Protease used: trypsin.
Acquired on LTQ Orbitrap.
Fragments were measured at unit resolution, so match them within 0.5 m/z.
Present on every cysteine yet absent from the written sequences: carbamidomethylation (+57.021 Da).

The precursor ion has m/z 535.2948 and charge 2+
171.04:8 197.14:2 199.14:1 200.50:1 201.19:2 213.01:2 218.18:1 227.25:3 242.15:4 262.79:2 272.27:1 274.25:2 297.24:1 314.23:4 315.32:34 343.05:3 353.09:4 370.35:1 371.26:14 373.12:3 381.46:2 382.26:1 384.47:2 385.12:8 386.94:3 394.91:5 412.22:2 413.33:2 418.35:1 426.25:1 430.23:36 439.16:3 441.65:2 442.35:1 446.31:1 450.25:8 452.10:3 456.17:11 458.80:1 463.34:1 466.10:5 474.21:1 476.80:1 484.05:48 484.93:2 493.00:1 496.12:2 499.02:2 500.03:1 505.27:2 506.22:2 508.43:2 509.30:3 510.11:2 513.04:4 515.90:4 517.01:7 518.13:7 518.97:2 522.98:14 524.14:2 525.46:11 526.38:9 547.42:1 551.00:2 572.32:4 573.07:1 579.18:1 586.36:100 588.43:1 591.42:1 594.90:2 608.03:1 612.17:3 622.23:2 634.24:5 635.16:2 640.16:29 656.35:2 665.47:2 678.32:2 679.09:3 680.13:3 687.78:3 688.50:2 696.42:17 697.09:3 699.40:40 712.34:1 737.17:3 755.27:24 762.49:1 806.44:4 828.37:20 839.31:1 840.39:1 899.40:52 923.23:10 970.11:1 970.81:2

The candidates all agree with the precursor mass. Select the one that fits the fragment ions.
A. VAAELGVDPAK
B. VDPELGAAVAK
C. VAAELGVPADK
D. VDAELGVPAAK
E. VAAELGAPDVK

Candidate A, VAAELGVDPAK.

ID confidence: very strong
Fragment ions: 315.32 -> y3, 430.23 -> y4, 586.36 -> y6, 699.40 -> y7, 828.37 -> y8, 899.40 -> y9, 450.25 -> y9²⁺, 171.04 -> b2, 242.15 -> b3, 371.26 -> b4, 484.05 -> b5, 640.16 -> b7, 755.27 -> b8, 923.23 -> b10, 353.09 -> b4-H2O, 466.10 -> b5-H2O, 622.23 -> b7-H2O, 737.17 -> b8-H2O, 343.05 -> a4, 456.17 -> a5, 484.93 -> b5 iso1